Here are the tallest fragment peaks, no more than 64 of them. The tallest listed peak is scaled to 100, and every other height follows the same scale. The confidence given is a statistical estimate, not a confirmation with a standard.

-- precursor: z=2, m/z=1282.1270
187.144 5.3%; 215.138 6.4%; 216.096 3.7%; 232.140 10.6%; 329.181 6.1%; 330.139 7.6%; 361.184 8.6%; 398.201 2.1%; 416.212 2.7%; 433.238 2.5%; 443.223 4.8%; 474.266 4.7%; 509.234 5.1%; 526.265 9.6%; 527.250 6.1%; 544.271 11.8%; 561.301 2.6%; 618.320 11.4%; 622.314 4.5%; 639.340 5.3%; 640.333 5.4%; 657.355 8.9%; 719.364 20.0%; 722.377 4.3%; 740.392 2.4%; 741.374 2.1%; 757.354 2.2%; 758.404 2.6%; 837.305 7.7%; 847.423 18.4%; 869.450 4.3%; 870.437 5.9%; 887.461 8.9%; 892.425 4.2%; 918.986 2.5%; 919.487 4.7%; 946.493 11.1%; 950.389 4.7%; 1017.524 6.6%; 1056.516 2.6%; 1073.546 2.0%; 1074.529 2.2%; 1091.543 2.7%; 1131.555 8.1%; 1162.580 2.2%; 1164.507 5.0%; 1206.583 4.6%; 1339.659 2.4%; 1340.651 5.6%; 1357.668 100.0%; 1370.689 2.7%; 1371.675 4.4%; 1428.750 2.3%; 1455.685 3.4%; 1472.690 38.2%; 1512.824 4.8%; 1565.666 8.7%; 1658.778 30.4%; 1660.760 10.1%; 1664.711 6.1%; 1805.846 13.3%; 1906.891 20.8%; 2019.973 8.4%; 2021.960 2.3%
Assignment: TLNSQITFWDPENAVQTGSIEGR
Confidence: almost certain, 99%
Modified residues: none | Chemical formula: C111H171N31O39 | Monoisotopic mass: 2562.2350 Da | Mass error: +1.7 ppm | Explained intensity: 79% | Source protein: Periodic tryptophan protein 2 homolog (PWP2, Q15269) | Residues: 562-584 | Organism: Homo sapiens | Precursor neutral mass: 2562.239 Da
Matched peaks:
- 187.144: a2
- 215.138: b2
- 216.096: internal SQ
- 232.140: y2
- 329.181: b3
- 330.139: internal NSQ
- 361.184: y3
- 398.201: b4-H2O
- 416.212: b4
- 443.223: internal LNSQ
- 474.266: y4
- 526.265: b5-H2O
- 527.250: b5-NH3
- 544.271: b5
- 561.301: y5
- 618.320: y6
- 639.340: b6-H2O
- 640.333: b6-NH3
- 657.355: b6
- 719.364: y7
- 740.392: b7-H2O
- 741.374: b7-NH3
- 758.404: b7
- 847.423: y8
- 887.461: b8-H2O
- 946.493: y9
- 1017.524: y10
- 1073.546: b9-H2O
- 1074.529: y19²⁺
- 1091.543: b9
- 1206.583: b10
- 1339.659: y13-H2O
- 1340.651: y13-NH3
- 1357.668: y13
- 1455.685: y14-NH3
- 1472.690: y14
- 1658.778: y15
- 1805.846: y16
- 1906.891: y17
- 2019.973: y18

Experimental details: The sample is from Homo sapiens. Experimental condition: strain: K562; treatment: none (nuclear proteome); extract: nuclear extract, FASP digest; method: label-free, SAX fractionation; fraction: SAX pH 3. Frag. method: HCD.